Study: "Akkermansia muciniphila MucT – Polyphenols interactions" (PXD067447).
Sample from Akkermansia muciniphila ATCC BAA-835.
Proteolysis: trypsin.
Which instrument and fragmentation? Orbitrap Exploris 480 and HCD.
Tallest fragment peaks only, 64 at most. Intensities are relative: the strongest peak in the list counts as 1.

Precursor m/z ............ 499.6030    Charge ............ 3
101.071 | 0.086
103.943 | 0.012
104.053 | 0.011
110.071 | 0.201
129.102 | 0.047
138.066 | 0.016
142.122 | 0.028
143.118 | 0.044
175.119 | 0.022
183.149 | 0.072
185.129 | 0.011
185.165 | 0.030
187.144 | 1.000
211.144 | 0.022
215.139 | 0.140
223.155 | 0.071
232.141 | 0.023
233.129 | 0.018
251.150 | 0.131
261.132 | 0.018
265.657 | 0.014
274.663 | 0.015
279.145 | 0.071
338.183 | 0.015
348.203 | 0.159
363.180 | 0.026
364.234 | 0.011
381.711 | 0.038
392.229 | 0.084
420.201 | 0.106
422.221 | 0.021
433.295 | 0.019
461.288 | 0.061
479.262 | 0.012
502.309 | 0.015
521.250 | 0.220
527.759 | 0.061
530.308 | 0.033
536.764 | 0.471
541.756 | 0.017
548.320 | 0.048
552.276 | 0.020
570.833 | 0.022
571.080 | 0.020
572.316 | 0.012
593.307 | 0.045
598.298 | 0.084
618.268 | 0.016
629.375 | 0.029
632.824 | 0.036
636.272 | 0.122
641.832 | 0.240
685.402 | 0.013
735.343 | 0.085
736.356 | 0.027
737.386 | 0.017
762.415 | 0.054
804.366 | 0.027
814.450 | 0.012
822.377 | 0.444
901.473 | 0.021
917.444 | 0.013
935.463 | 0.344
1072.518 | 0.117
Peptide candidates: {"TLPIHLSVDTGMGR": 0.75, "TLPIHISVDTGMGR": 0.20}
Precursor neutral mass: 1495.787 Da
Peak labels (best match): a2 (187.144) | y10²⁺ (536.764) | y8 (822.377) | y9 (935.463) | y12²⁺ (641.832) | y5 (521.250) | imm(H) (110.071) | PIH internal (348.203) | b2 (215.139) | IH internal (251.150) | y6 (636.272) | y10 (1072.518) | y4 (420.201) | y7 (735.343) | LP-CO internal (183.149) | IH-CO internal (223.155) | LPIH internal (461.288) | y10-H2O²⁺ (527.759) | PIHLS internal (548.320) | y11²⁺ (593.307) | y12-H2O²⁺ (632.824) | y8-H2O (804.366) | y3 (363.180) | y2 (232.141) | y1 (175.119) | LP internal (211.144) | y5²⁺ (261.132) | y6-H2O (618.268) | HLS internal (338.183) | y9-H2O (917.444) | imm(M) (104.053) | IHL internal (364.234)